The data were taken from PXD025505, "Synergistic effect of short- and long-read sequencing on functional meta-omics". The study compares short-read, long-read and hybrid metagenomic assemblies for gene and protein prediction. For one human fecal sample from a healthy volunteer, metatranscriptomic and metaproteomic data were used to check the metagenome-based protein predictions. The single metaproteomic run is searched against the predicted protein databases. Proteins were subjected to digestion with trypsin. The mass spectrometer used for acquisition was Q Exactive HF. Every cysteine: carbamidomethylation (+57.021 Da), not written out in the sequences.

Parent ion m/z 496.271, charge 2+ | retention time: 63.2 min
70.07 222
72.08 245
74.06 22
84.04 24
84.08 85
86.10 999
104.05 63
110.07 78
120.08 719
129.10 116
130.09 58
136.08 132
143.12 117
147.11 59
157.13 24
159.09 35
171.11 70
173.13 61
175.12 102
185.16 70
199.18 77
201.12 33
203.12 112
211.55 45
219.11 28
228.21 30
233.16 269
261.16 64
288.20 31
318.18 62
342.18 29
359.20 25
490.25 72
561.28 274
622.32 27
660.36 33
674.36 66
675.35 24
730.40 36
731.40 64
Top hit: GLFIAMPSR
Match confidence: firm, 99%
PTMs: none
Elemental formula: C45H74N12O11S
Explained intensity: 68%
Neutral mass: 990.527 Da
Peak annotations:
70.07 222 imm P
72.08 245 ?
74.06 22 ?
84.04 24 ?
84.08 85 ?
86.10 999 imm L/I
104.05 63 imm M
110.07 78 ?
120.08 719 imm F
129.10 116 ?
130.09 58 ?
136.08 132 ?
143.12 117 a2
147.11 59 ?
157.13 24 ?
159.09 35 ?
171.11 70 b2
173.13 61 ?
175.12 102 y1
185.16 70 ?
199.18 77 ?
201.12 33 ?
203.12 112 ?
211.55 45 ?
219.11 28 ?
228.21 30 ?
233.16 269 internal LF-CO
261.16 64 internal LF
288.20 31 ?
318.18 62 b3
342.18 29 y3-NH3
359.20 25 y3
490.25 72 y4
561.28 274 y5
622.32 27 ?
660.36 33 ?
674.36 66 y6
675.35 24 ?
730.40 36 b7
731.40 64 ?